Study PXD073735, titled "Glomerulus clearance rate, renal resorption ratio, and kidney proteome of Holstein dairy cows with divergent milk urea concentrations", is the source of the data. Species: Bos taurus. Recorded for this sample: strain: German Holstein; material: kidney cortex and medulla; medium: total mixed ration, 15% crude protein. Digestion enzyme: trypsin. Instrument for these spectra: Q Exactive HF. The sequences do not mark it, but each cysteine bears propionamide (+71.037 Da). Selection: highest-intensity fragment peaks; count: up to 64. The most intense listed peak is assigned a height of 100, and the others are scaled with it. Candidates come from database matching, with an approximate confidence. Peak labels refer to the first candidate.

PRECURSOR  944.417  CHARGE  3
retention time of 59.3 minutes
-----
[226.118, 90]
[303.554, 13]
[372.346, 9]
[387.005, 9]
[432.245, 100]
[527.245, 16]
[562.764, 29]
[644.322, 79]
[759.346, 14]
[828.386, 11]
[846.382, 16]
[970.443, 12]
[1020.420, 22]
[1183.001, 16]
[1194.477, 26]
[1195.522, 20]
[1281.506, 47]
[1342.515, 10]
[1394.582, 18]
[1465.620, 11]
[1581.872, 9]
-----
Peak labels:
432.245	y4
644.322	y6 +PD
759.346	y7 +D
846.382	y8 +S
1020.420	y9 +C
1194.477	y10 +C
1281.506	y11 +S
1394.582	y12 +L
1465.620	y13 +A
226.118	int. PQ
Putative IDs:
1. [+42.0106]-AEPQPASGGLTDEAALSCCSDPDPSTK - 90%
Calculated mass: 2830.2273 Da
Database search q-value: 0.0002
From protein: Lactoylglutathione lyase (GLO1, A4FUZ1)
Residues: 2-28
Organism: Bos taurus
Measured neutral mass: 2830.229 Da
Order taken from the database: A1-A14, P22-D23, P24-K27